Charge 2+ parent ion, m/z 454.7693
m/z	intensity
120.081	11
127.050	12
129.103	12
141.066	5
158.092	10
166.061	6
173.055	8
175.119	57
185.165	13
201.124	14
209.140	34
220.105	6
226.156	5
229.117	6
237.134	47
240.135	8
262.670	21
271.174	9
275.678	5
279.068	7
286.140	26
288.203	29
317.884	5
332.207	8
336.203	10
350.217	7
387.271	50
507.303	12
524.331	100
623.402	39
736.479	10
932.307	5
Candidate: GDLVHVLR
Confidence: 0.99
Matched intensity: 82%
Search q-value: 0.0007
Stretches of unproven order: G1-D2
Peaks accounted for: y1-NH3 (158.092), b2 (173.055), y1 (175.119), internal DL-CO (201.124), internal VH-CO (209.140), internal DL (229.117), internal VH (237.134), y4^2 (262.670), y2-NH3 (271.174), b3 (286.140), y2 (288.203), internal VHV (336.203), internal LVH (350.217), y3 (387.271), y4-NH3 (507.303), y4 (524.331), y5 (623.402), y6 (736.479)

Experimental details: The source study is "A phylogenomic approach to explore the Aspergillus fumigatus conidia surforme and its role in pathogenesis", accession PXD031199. Sample details: material: conidial surface peptides (trypsin shaving); medium: potato dextrose agar. For digestion, trypsin was used. The mass spectrometer was Q Exactive HF.